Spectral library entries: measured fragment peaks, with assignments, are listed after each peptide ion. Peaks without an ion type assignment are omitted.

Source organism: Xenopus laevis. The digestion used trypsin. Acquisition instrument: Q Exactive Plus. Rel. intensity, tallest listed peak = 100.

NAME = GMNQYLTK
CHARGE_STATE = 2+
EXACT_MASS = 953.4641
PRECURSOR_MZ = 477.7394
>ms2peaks
74.061 3 [immonium T]
84.081 18 [immonium K-NH3]
86.097 10 [immonium L/I]
87.056 21 [immonium N]
101.071 3 [immonium Q]
104.053 20 [immonium M]
129.102 17 [y1-H2O]
130.086 14 [y1-NH3]
136.075 13 [immonium Y]
147.112 31 [y1]
161.074 100 [a2]
189.069 27 [b2]
215.139 3 [internal LT]
230.149 10 [y2-H2O]
243.108 41 [internal NQ]
248.160 44 [y2]
277.154 3 [internal YL]
286.085 3 [b3-NH3]
303.112 3 [b3]
343.235 3 [y3-H2O]
361.243 22 [y3]
405.212 4 [internal QYL]
406.171 33 [internal NQY]
519.256 5 [internal NQYL]
524.307 26 [y4]
635.338 9 [y5-NH3]
652.362 7 [y5]
749.380 15 [y6-NH3]
766.406 44 [y6]
ID confidence: high

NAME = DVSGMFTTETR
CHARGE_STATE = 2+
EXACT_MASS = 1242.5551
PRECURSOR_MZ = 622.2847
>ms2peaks
104.053 19 [immonium M]
120.081 9 [immonium F]
175.119 10 [y1]
187.107 100 [a2]
215.102 27 [b2]
276.166 15 [y2]
284.123 2 [b3-H2O]
302.133 3 [b3]
341.144 7 [b4-H2O]
359.154 4 [b4]
405.205 3 [y3]
506.252 11 [y4]
607.305 29 [y5]
754.371 49 [y6]
885.409 4 [y7]
942.426 19 [y8]
1011.454 3 [y9-H2O]
1029.463 52 [y9]
ID confidence: high